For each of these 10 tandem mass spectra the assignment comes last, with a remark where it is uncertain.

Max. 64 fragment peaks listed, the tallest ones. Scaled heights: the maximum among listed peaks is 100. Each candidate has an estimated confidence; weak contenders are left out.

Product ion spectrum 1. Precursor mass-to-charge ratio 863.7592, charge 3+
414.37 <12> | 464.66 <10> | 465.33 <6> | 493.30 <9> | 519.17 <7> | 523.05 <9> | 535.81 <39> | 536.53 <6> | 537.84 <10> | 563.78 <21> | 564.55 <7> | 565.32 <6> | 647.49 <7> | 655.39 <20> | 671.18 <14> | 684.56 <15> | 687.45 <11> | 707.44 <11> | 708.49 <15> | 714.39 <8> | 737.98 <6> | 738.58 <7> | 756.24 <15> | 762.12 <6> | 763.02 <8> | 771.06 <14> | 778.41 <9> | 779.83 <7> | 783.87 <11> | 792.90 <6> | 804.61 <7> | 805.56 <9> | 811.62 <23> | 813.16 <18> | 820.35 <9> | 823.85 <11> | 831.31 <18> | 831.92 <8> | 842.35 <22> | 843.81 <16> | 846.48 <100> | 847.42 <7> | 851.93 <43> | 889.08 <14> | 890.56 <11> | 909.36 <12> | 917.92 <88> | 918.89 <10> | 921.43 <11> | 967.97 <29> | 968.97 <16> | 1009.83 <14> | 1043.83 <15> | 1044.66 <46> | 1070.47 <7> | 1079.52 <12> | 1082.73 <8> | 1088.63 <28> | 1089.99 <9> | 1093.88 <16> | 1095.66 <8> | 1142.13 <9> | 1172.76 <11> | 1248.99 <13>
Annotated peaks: no assignments
Peptide call: no peptide assigned

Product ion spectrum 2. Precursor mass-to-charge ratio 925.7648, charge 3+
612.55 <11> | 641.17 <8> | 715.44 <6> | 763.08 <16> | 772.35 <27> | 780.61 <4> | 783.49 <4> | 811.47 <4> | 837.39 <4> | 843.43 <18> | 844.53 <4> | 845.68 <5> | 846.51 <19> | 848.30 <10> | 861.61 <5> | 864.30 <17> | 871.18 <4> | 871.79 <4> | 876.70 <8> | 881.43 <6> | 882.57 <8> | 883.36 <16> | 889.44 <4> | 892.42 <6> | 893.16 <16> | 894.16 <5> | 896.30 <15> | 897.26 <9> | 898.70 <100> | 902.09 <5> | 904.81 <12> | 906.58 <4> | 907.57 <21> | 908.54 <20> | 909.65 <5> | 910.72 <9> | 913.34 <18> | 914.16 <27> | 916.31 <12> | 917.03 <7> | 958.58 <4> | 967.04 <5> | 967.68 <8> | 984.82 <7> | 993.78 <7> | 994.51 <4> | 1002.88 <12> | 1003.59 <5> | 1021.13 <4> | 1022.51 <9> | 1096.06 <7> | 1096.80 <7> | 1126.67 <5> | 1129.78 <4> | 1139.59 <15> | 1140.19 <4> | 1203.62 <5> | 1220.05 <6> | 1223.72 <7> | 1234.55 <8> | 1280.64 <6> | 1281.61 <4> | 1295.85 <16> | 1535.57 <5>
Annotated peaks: no assignments
Peptide call: no confident match

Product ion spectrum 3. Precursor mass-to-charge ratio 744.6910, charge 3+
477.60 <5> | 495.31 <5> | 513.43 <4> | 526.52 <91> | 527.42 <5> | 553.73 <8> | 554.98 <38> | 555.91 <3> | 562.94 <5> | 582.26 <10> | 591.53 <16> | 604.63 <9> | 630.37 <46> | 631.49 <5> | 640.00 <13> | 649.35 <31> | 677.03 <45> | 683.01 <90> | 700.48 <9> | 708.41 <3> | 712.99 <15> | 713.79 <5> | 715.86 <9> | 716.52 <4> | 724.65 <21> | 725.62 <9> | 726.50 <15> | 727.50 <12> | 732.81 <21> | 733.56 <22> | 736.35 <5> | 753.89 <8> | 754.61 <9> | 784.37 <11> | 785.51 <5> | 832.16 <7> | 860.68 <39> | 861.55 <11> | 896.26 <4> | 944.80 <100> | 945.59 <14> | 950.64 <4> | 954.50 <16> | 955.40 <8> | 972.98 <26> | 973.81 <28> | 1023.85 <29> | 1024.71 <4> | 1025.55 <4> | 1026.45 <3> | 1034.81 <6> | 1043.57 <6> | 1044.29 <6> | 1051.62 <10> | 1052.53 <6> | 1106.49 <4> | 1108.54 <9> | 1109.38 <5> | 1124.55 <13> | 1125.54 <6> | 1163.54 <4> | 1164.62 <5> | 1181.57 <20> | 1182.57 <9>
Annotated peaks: no assignments
Peptide call: none found

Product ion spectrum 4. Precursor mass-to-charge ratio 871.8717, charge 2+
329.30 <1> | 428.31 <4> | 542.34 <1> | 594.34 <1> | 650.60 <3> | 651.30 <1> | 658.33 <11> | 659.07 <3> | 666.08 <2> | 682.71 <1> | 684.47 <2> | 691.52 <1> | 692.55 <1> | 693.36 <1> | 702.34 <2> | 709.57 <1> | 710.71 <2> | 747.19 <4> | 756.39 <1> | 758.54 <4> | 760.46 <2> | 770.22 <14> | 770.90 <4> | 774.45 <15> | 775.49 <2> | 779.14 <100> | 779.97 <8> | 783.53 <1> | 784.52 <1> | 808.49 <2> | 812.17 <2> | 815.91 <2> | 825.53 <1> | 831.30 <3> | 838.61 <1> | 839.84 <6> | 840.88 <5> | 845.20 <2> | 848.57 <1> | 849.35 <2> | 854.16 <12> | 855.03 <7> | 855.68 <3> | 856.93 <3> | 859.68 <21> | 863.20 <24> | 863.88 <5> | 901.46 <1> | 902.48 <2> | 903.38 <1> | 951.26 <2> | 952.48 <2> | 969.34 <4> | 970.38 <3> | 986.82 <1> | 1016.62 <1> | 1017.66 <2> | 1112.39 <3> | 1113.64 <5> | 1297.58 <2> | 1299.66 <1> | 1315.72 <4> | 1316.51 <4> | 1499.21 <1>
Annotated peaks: no assignments
Peptide call: unknown

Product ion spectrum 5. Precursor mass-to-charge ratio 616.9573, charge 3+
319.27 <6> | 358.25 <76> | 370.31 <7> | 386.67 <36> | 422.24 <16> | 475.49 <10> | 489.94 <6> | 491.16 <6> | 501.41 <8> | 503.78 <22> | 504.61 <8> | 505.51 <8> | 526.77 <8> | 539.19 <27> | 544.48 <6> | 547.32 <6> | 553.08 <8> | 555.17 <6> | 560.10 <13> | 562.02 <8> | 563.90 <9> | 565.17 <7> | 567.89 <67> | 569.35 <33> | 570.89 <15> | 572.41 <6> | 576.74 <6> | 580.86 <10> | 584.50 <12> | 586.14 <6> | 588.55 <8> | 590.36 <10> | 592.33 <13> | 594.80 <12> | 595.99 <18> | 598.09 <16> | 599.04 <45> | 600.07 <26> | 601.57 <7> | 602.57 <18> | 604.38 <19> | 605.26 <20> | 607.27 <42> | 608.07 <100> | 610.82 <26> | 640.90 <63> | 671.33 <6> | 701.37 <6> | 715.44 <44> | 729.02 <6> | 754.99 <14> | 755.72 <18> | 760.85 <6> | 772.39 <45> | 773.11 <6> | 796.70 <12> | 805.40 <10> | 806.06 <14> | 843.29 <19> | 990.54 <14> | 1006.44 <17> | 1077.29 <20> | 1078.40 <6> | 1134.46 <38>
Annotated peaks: no assignments
Peptide call: no reliable match

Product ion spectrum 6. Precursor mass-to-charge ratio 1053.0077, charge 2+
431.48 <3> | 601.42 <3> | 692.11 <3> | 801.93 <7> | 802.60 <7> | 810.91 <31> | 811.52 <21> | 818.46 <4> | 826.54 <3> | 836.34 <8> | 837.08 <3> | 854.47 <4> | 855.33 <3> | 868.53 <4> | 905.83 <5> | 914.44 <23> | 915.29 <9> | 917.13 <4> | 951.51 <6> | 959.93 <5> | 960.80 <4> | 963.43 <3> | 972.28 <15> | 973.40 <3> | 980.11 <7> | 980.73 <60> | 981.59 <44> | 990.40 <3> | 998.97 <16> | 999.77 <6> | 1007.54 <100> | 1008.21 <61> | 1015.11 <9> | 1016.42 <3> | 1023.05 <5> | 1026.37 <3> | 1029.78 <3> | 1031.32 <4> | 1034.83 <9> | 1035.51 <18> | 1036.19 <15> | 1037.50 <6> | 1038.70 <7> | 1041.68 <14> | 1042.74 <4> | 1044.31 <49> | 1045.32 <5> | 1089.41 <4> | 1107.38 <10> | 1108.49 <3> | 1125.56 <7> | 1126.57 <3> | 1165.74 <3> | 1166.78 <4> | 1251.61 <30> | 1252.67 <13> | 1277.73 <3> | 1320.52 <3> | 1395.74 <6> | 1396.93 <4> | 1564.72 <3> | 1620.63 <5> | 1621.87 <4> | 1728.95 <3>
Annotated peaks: no assignments
Peptide call: unassigned

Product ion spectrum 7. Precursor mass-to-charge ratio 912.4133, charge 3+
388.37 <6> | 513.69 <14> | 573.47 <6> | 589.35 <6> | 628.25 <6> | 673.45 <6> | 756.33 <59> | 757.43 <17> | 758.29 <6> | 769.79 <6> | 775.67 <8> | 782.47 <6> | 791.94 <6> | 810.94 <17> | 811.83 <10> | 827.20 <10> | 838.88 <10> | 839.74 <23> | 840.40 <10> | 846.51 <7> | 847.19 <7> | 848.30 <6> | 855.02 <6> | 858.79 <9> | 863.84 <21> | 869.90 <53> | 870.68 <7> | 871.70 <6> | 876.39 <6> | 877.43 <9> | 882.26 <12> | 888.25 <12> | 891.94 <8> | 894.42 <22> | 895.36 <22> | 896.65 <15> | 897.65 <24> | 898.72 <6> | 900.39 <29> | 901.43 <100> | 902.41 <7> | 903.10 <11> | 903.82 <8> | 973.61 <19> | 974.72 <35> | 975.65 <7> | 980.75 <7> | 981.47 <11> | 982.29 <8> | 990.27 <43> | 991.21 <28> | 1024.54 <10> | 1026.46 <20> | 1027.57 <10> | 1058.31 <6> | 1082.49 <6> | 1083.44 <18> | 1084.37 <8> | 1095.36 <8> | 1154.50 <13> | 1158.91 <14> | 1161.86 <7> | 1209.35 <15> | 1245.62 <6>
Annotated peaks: no assignments
Peptide call: unknown

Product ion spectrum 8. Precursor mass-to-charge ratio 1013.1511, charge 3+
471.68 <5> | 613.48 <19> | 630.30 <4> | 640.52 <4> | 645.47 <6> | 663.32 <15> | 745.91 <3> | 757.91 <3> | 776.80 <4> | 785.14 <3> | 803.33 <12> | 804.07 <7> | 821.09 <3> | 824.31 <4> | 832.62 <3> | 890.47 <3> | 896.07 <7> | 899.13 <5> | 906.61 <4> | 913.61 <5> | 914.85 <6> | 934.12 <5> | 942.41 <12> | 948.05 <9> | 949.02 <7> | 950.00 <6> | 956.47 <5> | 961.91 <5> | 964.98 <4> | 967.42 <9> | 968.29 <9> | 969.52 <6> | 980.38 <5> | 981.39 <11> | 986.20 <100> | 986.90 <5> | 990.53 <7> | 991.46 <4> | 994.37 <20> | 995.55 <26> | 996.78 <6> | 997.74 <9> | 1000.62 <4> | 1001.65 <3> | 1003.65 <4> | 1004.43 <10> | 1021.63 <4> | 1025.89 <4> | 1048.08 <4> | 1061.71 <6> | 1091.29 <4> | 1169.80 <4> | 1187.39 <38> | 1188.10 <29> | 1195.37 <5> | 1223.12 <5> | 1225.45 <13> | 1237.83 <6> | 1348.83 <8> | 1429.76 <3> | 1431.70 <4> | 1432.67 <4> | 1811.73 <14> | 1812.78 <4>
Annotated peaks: no assignments
Peptide call: none found

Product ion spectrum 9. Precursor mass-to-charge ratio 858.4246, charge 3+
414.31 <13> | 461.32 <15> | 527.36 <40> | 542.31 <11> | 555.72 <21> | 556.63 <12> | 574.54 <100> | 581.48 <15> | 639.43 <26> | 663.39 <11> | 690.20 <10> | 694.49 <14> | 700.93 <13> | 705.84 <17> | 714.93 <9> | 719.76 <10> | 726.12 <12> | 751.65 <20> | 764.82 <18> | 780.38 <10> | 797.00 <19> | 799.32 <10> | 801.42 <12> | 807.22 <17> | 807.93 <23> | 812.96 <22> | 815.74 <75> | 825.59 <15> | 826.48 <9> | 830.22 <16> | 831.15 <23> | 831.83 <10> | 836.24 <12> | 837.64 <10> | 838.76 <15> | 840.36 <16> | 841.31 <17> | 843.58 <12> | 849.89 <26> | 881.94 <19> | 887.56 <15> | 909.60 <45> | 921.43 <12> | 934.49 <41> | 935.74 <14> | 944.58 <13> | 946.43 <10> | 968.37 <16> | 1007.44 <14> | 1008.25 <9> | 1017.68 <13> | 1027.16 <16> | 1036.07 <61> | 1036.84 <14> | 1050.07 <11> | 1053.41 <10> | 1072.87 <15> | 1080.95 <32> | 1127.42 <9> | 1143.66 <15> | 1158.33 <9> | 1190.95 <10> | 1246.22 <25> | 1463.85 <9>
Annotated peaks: no assignments
Peptide call: no reliable match

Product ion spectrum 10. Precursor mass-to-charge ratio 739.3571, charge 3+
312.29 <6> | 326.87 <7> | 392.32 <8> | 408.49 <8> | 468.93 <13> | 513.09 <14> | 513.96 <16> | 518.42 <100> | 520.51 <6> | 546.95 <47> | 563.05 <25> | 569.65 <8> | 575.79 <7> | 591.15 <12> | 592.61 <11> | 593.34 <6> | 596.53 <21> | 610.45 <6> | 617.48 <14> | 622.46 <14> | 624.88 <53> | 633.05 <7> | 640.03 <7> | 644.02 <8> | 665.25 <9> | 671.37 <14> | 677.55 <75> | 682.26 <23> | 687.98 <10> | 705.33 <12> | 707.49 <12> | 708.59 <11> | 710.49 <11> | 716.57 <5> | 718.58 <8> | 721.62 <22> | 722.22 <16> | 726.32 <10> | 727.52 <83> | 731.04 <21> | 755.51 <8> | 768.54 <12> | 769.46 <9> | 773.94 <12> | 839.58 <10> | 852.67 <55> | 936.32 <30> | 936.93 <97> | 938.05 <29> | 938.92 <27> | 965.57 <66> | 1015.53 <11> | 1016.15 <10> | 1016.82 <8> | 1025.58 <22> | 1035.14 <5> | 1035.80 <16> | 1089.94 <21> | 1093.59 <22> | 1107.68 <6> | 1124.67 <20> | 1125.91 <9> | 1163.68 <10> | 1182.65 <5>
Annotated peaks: no assignments
Peptide call: no confident match

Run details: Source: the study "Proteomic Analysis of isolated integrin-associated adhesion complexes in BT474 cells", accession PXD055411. This sample is of Homo sapiens origin. Isolated adhesion complexes digested to peptides; nanoACQUITY UPLC with 0.1% formic acid/acetonitrile gradient, LTQ-Orbitrap XL, Orbitrap MS at 30,000 resolution, top-12 ion trap MS/MS, dynamic exclusion. Fragment m/z values are accurate only to about 0.5.